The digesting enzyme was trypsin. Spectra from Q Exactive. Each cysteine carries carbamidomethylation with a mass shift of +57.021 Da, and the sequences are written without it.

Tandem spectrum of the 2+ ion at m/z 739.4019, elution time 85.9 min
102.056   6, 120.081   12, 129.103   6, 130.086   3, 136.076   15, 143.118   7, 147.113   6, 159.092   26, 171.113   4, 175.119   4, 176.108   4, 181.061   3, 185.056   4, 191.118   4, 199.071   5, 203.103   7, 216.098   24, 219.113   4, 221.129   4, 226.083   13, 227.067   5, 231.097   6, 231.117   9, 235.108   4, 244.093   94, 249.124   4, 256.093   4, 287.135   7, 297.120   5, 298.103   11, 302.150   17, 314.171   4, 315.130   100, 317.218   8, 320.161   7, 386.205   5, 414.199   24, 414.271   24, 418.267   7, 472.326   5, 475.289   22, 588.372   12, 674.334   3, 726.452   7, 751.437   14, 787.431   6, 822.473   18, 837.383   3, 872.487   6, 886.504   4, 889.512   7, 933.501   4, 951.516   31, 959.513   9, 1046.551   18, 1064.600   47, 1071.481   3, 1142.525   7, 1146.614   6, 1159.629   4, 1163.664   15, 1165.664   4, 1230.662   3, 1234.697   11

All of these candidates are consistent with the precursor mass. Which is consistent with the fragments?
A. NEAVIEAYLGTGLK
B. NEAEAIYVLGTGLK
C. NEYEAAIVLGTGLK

A, namely NEAVIEAYLGTGLK.

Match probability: 0.99
Annotated peaks: {"y1": 147.113, "y3": 317.218, "y4": 418.267, "y5": 475.289, "y6": 588.372, "y7": 751.437, "y8": 822.473, "y9": 951.516, "y10": 1064.600, "y11": 1163.664, "y12": 1234.697, "b2": 244.093, "b3": 315.130, "b4": 414.199, "y1-H2O": 129.103, "y1-NH3": 130.086, "y9-H2O": 933.501, "b2-H2O": 226.083, "b2-NH3": 227.067, "b3-H2O": 297.120, "b3-NH3": 298.103, "a2": 216.098, "a3": 287.135, "a4": 386.205, "int AV-CO": 143.118, "int AV": 171.113, "int AY": 235.108, "int IEA": 314.171, "immonium E": 102.056, "immonium Y": 136.076}
Likely co-fragmented peptide: FTALSSGEVDLLAR (2+), giving y1 175.119, b2 249.124, b3 320.161, y4 472.326, y8 872.487, y9 959.513, y10 1046.551, y11 1159.629, y12 1230.662